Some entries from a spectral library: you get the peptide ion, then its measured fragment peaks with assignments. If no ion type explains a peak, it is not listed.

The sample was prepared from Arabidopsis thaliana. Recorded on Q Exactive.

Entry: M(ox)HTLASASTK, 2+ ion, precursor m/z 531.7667
74.061	232	immonium T
84.081	470	immonium K-17
110.071	231	immonium H
129.102	659	y1-18
130.086	263	y1-17
147.112	590	y1
221.103	922	b2-64
248.161	159	y2
257.107	130	a2
285.101	999	b2
335.191	250	y3
522.759	130	prec-18(2+)
564.296	367	y6
677.382	307	y7
778.432	821	y8
Probability correct: 0.98

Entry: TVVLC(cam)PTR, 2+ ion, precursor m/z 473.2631
70.066	114	immonium P
72.081	235	immonium V
74.061	63	a1
86.097	239	immonium L/I
133.043	32	immonium C(cam)
173.128	999	a2
175.118	76	y1
185.164	102	internal VL-28
201.123	564	b2
213.159	42	internal VL
267.127	34	y4(2+)
300.190	115	b3
323.671	22	y5(2+)
356.193	40	y3-17
373.221	128	y3
516.223	30	y4-17
533.248	262	y4
646.333	314	y5
745.400	488	y6
Probability correct: 0.99

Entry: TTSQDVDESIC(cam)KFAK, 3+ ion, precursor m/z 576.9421
120.081	120	immonium F
129.102	395	y1-18
130.086	999	y1-17
147.112	232	y1
175.107	724	a2
185.092	202	b2-18
187.108	139	internal DV-28
200.140	85	y2-18
203.102	436	b2
215.102	82	internal DV
216.097	369	internal SQ
218.150	191	y2
244.093	92	internal QD
245.075	79	internal DE
272.124	64	b3-18
289.130	131	internal C(cam)K
331.124	433	internal SQD
365.218	154	y3
482.747	59	y8-18(2+)
491.756	61	y8(2+)
493.313	90	y4
549.267	106	y9(2+)
653.341	350	y5
656.319	193	y11(2+)
711.342	80	y12-18(2+)
711.831	151	y12-17(2+)
763.860	343	y13(2+)
766.429	115	y6
853.456	261	y7
982.500	158	y8
1097.527	413	y9
1196.594	126	y10
1311.618	227	y11
Probability correct: 0.99